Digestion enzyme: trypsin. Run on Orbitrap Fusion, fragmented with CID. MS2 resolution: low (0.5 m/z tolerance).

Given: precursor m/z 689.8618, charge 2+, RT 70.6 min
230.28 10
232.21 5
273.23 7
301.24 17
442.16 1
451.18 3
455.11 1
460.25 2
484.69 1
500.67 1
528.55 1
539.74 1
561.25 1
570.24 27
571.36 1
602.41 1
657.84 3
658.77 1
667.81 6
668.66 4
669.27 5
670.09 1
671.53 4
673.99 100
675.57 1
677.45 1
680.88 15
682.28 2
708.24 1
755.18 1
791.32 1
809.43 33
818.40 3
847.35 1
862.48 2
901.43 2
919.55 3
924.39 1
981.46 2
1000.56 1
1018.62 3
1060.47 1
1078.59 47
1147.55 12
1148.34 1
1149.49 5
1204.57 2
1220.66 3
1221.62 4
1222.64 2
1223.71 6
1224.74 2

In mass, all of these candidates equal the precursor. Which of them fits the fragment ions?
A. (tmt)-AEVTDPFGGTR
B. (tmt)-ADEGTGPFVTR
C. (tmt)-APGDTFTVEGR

Option C: (tmt)-APGDTFTVEGR. b and y ions with a match: 4 for A, 5 for B and 18 for C.

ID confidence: 0.99
Peak assignments: y2 at 232.21; y4 at 460.25; y7 at 809.43; y10 at 1078.59; b1 at 301.24; b4 at 570.24; b5 at 671.53; b6 at 818.40; b7 at 919.55; b8 at 1018.62; b9 at 1147.55; b7-18 at 901.43; a1 at 273.23; precursor-18^2 at 680.88; b4 M+1 at 571.36